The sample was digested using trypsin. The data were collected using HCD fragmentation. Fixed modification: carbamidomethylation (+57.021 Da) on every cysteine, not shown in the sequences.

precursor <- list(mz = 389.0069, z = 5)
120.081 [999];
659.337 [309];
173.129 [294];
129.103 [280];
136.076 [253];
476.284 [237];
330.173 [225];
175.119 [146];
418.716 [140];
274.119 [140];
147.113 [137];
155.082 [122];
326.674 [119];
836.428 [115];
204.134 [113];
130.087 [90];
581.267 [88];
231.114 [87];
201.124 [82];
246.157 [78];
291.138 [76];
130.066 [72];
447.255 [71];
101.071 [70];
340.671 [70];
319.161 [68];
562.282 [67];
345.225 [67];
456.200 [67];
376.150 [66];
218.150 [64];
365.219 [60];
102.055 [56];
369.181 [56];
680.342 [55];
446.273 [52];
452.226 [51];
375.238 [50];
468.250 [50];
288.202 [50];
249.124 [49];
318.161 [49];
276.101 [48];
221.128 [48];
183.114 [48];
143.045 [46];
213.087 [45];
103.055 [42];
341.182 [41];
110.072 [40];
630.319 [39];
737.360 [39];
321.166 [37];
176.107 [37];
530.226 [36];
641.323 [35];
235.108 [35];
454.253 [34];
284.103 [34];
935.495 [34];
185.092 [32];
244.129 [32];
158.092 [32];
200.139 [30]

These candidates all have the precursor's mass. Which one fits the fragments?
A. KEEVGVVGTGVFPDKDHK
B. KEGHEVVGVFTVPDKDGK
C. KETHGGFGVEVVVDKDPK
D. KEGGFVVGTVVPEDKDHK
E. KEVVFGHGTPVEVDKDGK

B
Matched fragment ions of the b and y series: 1 for A, 17 for B, 1 for C, 1 for D and 6 for E.

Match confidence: 98%
Fragment ions:
m/z 102.055: imm E
m/z 110.072: imm H
m/z 120.081: imm F
m/z 129.103: y1-H2O
m/z 130.087: y1-NH3
m/z 147.113: y1
m/z 173.129: internal TV-CO
m/z 183.114: internal TV-H2O
m/z 185.092: internal PD-CO
m/z 201.124: internal TV
m/z 204.134: y2
m/z 213.087: internal PD
m/z 221.128: internal FT-CO
m/z 231.114: internal FT-H2O
m/z 244.129: internal DK
m/z 249.124: internal FT
m/z 291.138: b5(2+)
m/z 319.161: y3
m/z 321.166: y6-H2O(2+)
m/z 330.173: y6(2+)
m/z 340.671: b6(2+)
m/z 341.182: internal PDK
m/z 418.716: b8(2+)
m/z 447.255: y4
m/z 452.226: b4
m/z 454.253: y13(3+)
m/z 468.250: b9(2+)
m/z 562.282: y5
m/z 581.267: b5
m/z 641.323: y6-H2O
m/z 659.337: y6
m/z 680.342: b6
m/z 836.428: b8
m/z 935.495: b9